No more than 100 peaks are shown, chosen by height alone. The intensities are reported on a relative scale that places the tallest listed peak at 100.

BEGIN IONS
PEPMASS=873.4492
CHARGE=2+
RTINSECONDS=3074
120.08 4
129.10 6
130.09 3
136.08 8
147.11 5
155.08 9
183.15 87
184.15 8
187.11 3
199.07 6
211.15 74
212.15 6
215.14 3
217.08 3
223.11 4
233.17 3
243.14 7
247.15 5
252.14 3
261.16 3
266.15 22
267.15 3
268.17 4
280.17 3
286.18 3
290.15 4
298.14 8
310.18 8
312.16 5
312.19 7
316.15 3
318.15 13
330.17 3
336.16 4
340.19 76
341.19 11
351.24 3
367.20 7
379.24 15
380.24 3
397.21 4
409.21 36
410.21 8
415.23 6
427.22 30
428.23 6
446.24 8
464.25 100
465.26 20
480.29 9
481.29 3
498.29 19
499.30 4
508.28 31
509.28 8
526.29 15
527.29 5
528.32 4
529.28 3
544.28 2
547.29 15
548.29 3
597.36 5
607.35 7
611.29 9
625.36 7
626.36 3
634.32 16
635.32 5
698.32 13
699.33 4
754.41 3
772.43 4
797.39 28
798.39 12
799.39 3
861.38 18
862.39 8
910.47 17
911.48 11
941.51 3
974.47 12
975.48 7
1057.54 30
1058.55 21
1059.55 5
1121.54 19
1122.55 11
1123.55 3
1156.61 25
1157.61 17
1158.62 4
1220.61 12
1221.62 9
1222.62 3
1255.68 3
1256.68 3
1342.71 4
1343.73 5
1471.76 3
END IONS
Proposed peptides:
- PLESVVFIYSM[Oxidation]PGYK - high, 99%
PTMs: oxidation on M11 | Elemental formula: C83H124N16O23S | Calculated monoisotopic mass: 1744.8746 Da | Intensity explained: 91% | Protein's organism: Homo sapiens | Precursor neutral mass: 1744.884 Da
Assignments: y4 at 464.25, a2 at 183.15, b3 at 340.19, b2 at 211.15, b4-H2O at 409.21, b5-H2O at 508.28, y9-CH4SO at 1057.54, b4 at 427.22, y7-CH4SO at 797.39, y10-CH4SO at 1156.61, y9-CH4SO M+1 at 1058.55, y4 M+1 at 465.26, y9 at 1121.54, a5 at 498.29, y7 at 861.38, y10-CH4SO M+1 at 1157.61, y8-CH4SO at 910.47, y6-CH4SO at 634.32, b5 at 526.29, y5-CH4SO at 547.29, y6 at 698.32, internal PGY at 318.15, y7-CH4SO M+1 at 798.39, y10 at 1220.61, y8 at 974.47, y9 M+1 at 1122.55, b3 M+1 at 341.19, y8-CH4SO M+1 at 911.48, y10 M+1 at 1221.62, internal PG at 155.08, y5 at 611.29, internal ESV-H2O at 298.14, y4-H2O at 446.24, imm Y at 136.08, a2 M+1 at 184.15, y2 at 310.18, y7 M+1 at 862.39, b4-H2O M+1 at 410.21, b5-H2O M+1 at 509.28, y3 at 367.20, internal LE at 243.14, b6 at 625.36, b6-H2O at 607.35, a3 at 312.19, internal ES-H2O at 199.07, b4 M+1 at 428.23, b2 M+1 at 212.15, y1-H2O at 129.10, internal LES-H2O at 312.16, b5 M+1 at 527.29, y6-CH4SO M+1 at 635.32, y9-CH4SO M+2 at 1059.55, a6 at 597.36, y1 at 147.11, internal VF at 247.15, internal SVV-H2O at 268.17, y10-CH4SO M+2 at 1158.62, a5 M+1 at 499.30, y6 M+1 at 699.33, imm F at 120.08, b7 at 772.43, y12-CH4SO at 1342.71, y9 M+2 at 1123.55, internal ESV at 316.15, internal LES at 330.17, y5-CH4SO M+1 at 548.29, b7-H2O at 754.41, y7-CH4SO M+2 at 799.39, y11-CH4SO at 1255.68, y11-CH4SO M+1 at 1256.68, internal FI at 261.16, internal FI-CO at 233.17, internal SVV at 286.18, y10 M+2 at 1222.62, internal LE-CO at 215.14, internal SV at 187.11, b6 M+1 at 626.36, y1-NH3 at 130.09, y13-CH4SO at 1471.76, internal ES at 217.08

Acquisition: Source species: Homo sapiens. The data were collected using HCD fragmentation.